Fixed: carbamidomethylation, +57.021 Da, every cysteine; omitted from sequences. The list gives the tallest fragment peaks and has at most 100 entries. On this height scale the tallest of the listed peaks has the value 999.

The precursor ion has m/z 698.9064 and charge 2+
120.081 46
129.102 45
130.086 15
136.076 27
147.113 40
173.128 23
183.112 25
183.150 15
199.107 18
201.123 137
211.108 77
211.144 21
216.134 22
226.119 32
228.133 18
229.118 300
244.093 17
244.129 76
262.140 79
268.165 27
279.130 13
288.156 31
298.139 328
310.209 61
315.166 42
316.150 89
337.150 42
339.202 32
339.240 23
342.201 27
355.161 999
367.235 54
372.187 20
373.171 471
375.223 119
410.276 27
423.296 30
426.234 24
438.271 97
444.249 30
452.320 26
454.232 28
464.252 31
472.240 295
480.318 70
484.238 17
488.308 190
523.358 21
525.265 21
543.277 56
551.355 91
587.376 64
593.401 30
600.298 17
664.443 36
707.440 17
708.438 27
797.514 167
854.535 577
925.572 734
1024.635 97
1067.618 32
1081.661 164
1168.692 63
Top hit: [+27.9949]-TVSGVAGPLVILDK
Estimated confidence: 90%
Mods: formylation on the N-terminus
Molecular formula: C63H109N15O20
Explained intensity: 86%
Backbone bonds with an ion: 11 of 13
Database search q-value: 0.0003
Order not fixed by the main ion series: T1-V2, P8-L9
Peak identities: 355.16 = b(4)-H2O | 925.57 = y(9) | 854.54 = y(8) | 373.17 = b(4) | 298.14 = b(3)-H2O | 229.12 = b(2) | 472.24 = b(5) | 488.31 = y(4) | 797.51 = y(7) | 1081.66 = y(11) | 201.12 = a(2) | 375.22 = y(3) | 1024.64 = y(10) | 316.15 = b(3) | 262.14 = y(2) | 211.11 = b(2)-H2O | 244.13 = y(2)-H2O | 587.38 = y(5) | 1168.69 = y(12) | 543.28 = b(6) | 367.24 = int(GPLV) | 129.10 = y(1)-H2O | 315.17 = int(SGVA) | 147.11 = y(1) | 339.20 = int(AGPL) | 226.12 = int(AGP) | 288.16 = a(3) | 423.30 = int(PLVI) | 454.23 = b(5)-H2O | 268.17 = int(GPL) | 342.20 = int(ILD) | 211.14 = int(PL) | 525.27 = b(6)-H2O | 228.13 = int(GVA) | 600.30 = b(7) | 130.09 = y(1)-NH3 | 183.15 = int(PL-CO)

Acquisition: The sample was obtained from Arabidopsis thaliana. Sample conditions: strain: Col-0; material: root; treatment: biotin 150 µM, 1 h; extract: streptavidin pull-down of biotinylated proteins. Digest: trypsin. Mass spectrometer: Q Exactive HF. Multiply charged fragments may be listed at their singly charged m/z, since the data were charge-deconvoluted.